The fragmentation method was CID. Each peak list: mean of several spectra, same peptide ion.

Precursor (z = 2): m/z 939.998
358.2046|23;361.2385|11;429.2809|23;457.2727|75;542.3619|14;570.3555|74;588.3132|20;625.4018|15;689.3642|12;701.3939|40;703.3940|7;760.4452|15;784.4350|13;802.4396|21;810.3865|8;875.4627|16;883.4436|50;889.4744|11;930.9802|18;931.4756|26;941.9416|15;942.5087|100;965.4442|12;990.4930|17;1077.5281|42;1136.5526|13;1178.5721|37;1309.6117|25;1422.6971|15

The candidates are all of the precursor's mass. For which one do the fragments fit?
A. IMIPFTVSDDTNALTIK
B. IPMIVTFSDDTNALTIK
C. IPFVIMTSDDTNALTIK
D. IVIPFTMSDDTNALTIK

Answer: C, IPFVIMTSDDTNALTIK.

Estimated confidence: 99%
Assignments: {"358.2046": "b3", "361.2385": "y3", "429.2809": "a4", "457.2727": "b4", "542.3619": "a5", "570.3555": "b5", "588.3132": "int. PFVIM", "689.3642": "int. PFVIMT", "701.3939": "b6", "760.4452": "y7", "784.4350": "b7-H2O", "802.4396": "b7", "875.4627": "y8", "883.4436": "y16^2", "889.4744": "b8", "930.9802": "p-H2O^2", "931.4756": "p-NH3^2", "990.4930": "y9", "1077.5281": "y10", "1178.5721": "y11", "1309.6117": "y12", "1422.6971": "y13"}